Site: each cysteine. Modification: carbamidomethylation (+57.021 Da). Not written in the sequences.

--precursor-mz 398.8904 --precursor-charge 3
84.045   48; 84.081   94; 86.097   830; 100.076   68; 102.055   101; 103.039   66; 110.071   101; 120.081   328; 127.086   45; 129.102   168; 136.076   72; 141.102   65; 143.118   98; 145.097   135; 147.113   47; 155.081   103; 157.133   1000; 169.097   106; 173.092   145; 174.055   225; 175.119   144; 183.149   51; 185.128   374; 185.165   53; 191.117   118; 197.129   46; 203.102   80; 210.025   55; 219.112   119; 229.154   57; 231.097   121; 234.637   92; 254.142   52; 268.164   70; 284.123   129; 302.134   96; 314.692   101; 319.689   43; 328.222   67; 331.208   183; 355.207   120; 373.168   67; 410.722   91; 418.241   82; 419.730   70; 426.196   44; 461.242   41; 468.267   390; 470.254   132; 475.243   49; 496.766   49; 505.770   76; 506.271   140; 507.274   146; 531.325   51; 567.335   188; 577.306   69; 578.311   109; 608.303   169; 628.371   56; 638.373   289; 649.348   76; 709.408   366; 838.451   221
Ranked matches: {"ALATEAAVHGVR": "very strong"}
Calculated monoisotopic mass: 1193.6517 Da
Intensity explained: 65%
Backbone bonds with an ion: 10 of 11
Source protein: Gamma-glutamyl phosphate reductase (RAM_36295, A0A9R0P3J1)
Assignments:
84.045   48 "imm. E-H2O"; 84.081   94 "unknown"; 86.097   830 "imm. L/I"; 100.076   68 "unknown"; 102.055   101 "imm. E"; 103.039   66 "unknown"; 110.071   101 "imm. H"; 120.081   328 "unknown"; 127.086   45 "unknown"; 129.102   168 "unknown"; 136.076   72 "unknown"; 141.102   65 "unknown"; 143.118   98 "unknown"; 145.097   135 "internal AT-CO"; 147.113   47 "unknown"; 155.081   103 "internal AT-H2O"; 157.133   1000 "a2"; 169.097   106 "unknown"; 173.092   145 "internal AT"; 174.055   225 "unknown"; 175.119   144 "y1"; 183.149   51 "unknown"; 185.128   374 "b2"; 185.165   53 "unknown"; 191.117   118 "unknown"; 197.129   46 "unknown"; 203.102   80 "internal TE-CO"; 210.025   55 "unknown"; 219.112   119 "unknown"; 229.154   57 "unknown"; 231.097   121 "internal TE"; 234.637   92 "y4^2"; 254.142   52 "unknown"; 268.164   70 "unknown"; 284.123   129 "internal ATE-H2O"; 302.134   96 "internal ATE"; 314.692   101 "unknown"; 319.689   43 "y6^2"; 328.222   67 "unknown"; 331.208   183 "y3"; 355.207   120 "y7^2"; 373.168   67 "internal ATEA"; 410.722   91 "y8-H2O^2"; 418.241   82 "unknown"; 419.730   70 "y8^2"; 426.196   44 "unknown"; 461.242   41 "b10^2"; 468.267   390 "y4"; 470.254   132 "y9^2"; 475.243   49 "unknown"; 496.766   49 "y10-H2O^2"; 505.770   76 "y10^2"; 506.271   140 "unknown"; 507.274   146 "unknown"; 531.325   51 "unknown"; 567.335   188 "y5"; 577.306   69 "unknown"; 578.311   109 "unknown"; 608.303   169 "unknown"; 628.371   56 "unknown"; 638.373   289 "y6"; 649.348   76 "unknown"; 709.408   366 "y7"; 838.451   221 "y8"

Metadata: In terms of species, the sample is from Amycolatopsis mediterranei S699. Sample details: material: cells. Proteins were digested with trypsin. Recorded on Q Exactive.